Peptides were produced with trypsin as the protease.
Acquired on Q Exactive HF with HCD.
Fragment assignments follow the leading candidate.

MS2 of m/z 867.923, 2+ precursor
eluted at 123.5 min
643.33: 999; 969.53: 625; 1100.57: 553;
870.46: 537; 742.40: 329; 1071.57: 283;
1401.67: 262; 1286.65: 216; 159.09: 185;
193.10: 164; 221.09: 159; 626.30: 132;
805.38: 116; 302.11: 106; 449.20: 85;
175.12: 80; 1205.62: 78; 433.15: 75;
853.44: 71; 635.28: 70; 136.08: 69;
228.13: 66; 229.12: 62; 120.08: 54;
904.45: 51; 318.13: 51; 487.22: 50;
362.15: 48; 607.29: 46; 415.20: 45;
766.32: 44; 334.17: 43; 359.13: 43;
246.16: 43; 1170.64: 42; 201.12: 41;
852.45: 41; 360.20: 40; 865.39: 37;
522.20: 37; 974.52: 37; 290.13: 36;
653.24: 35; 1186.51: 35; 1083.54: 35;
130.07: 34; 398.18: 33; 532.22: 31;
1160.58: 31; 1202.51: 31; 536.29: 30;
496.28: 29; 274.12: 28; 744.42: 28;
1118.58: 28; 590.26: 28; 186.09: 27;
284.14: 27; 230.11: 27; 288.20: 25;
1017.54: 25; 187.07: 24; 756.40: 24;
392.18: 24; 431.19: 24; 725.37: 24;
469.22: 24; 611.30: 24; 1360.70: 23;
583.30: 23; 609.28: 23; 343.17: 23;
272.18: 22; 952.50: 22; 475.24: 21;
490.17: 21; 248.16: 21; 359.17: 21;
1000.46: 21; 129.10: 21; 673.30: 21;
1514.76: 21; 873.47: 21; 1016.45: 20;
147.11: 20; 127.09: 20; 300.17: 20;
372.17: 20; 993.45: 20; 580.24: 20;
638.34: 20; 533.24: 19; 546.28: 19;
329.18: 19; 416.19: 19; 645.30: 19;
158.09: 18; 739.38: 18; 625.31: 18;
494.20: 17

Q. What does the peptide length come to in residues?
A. Peptide length = 14 residues.

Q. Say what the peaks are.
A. y1 = 175.12; y2 = 246.16; y3 = 360.20; y4 = 546.28; y5 = 643.33; y6 = 742.40; y7 = 870.46; y8 = 969.53; y9 = 1100.57; y10 = 1286.65; y11 = 1401.67; y12 = 1514.76; b2 = 221.09; b3 = 334.17; b4 = 449.20; b5 = 635.28; b6 = 766.32; b7 = 865.39; b8 = 993.45; y1-NH3 = 158.09; y3-NH3 = 343.17; y5-NH3 = 626.30; y6-NH3 = 725.37; y8-NH3 = 952.50; y9-NH3 = 1083.54; b4-H2O = 431.19; a2 = 193.10; a5 = 607.29; int. NA = 186.09; int. ID-CO = 201.12; int. VQ = 228.13; int. ID = 229.12; int. DW-CO = 274.12; int. PW = 284.14; int. WM-CO = 290.13; int. DW = 302.11; int. WM = 318.13; int. MVQ = 359.17; int. WNA = 372.17; int. YID = 392.18; int. PWN = 398.18; int. IDW = 415.20; int. DWM = 433.15; int. PWNA = 469.22; int. DWMV = 532.22; Imm-Y = 136.08; Imm-W = 159.09

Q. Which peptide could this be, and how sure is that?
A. GYIDWMVQVPWNAR
Confidence in the match: confident, 99%
Also possible: -

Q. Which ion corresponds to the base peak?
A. m/z 643.33 is assigned as y5, that is, the last 5 residues (PWNAR), charge 1+.

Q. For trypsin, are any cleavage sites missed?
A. None were missed.